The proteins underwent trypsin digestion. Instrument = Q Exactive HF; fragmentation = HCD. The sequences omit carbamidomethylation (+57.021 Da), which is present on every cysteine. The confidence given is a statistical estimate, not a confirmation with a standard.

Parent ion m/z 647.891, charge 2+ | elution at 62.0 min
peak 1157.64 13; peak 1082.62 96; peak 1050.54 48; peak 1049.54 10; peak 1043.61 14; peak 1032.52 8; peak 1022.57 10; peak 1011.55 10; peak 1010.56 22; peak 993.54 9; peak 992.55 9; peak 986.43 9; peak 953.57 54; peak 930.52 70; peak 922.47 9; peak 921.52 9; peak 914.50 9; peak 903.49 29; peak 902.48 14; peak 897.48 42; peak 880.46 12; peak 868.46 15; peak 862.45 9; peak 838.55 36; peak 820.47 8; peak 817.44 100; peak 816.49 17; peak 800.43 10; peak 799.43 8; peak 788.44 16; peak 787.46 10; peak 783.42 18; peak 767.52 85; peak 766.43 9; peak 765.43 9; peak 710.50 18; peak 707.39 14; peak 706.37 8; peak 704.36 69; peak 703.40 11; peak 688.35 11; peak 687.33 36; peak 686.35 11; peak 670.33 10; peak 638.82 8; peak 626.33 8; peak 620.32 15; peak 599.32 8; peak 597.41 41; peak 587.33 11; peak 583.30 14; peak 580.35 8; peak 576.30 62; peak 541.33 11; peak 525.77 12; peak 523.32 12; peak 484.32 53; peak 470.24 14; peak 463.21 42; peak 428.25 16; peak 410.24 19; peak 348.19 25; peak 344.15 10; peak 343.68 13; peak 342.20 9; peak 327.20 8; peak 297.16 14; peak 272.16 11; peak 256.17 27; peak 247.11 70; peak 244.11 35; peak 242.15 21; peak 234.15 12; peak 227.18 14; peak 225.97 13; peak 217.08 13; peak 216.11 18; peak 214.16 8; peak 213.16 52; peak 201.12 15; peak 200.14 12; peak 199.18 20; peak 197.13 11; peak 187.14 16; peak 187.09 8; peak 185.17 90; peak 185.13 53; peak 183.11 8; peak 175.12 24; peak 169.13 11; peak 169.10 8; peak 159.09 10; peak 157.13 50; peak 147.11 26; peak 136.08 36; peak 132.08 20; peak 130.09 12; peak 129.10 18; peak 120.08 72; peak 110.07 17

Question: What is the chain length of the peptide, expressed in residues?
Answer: The peptide has 12 residues.

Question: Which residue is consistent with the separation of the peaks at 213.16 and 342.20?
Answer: Here the gap is 129.04, a match for glutamate (E) with its residue mass of 129.04.

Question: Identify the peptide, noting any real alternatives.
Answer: LVEDAGLLPVLR
Assignment confidence: firm, 99%

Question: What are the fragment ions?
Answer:
175.12  y(1)
484.32  y(4)
597.41  y(5)
710.50  y(6)
767.52  y(7)
838.55  y(8)
953.57  y(9)
1082.62  y(10)
213.16  b(2)
342.20  b(3)
185.17  a(2)
242.15  int AGL
344.15  int VED
Further peaks fit a co-eluting peptide: IAAATIGNANILLQIDNSK, charge 3, m/z 647.36; its peaks: y(1) 147.11, b(2) 185.13, b(3) 256.17, b(4) 327.20, y(3) 348.19, b(5) 428.25, y(4) 463.21, b(6) 541.33, y(5) 576.30, y(6) 704.36, y(7) 817.44, b(10) 897.48, y(8) 930.52, b(11) 1010.56, y(9) 1043.61